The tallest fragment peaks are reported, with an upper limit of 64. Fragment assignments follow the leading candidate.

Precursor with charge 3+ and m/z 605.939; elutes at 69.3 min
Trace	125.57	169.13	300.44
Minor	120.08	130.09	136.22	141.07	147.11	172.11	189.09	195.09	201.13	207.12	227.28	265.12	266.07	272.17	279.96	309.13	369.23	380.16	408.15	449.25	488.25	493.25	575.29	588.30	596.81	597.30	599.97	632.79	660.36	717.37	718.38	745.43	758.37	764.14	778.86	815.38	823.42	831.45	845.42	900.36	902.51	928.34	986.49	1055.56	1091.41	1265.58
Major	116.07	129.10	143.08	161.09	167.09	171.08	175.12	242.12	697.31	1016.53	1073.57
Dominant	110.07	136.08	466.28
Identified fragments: 110.07 immonium H | 136.08 immonium Y | 161.09 a(2) | 171.08 b(2)-H2O | 175.12 y(1) | 189.09 b(2) | 242.12 b(3)-H2O | 272.17 y(2) | 369.23 y(3) | 449.25 y(4)-NH3 | 466.28 y(4) | 575.29 y(8)^2 | 632.79 y(9)^2 | 660.36 y(5) | 697.31 y(10)^2 | 778.86 y(11)^2 | 823.42 y(6) | 986.49 y(7)
Match: STAYEDYYYH[+57.0215]PPPR, fairly high, 90%
Mods: carbamidomethylation on H10 | Chemical formula: C84H110N20O26 | Calculated mass: 1814.7900 Da | Matched intensity: 49% | Backbone bonds with an ion: 12 of 13 | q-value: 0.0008 | From protein: Heterogeneous nuclear ribonucleoprotein R (HNRNPR, O43390) | Residues: 428-441 | Measured neutral mass: 1814.795 Da | Order taken from the database: S1-T2

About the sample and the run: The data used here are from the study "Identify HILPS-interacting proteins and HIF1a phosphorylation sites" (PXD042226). The sample was taken from Homo sapiens. Sample conditions: material: RNA pull-down eluate; treatment: bait: biotinylated sense HILPS RNA. The protein sample was treated with trypsin for digestion. Run on Q Exactive, fragmented with HCD.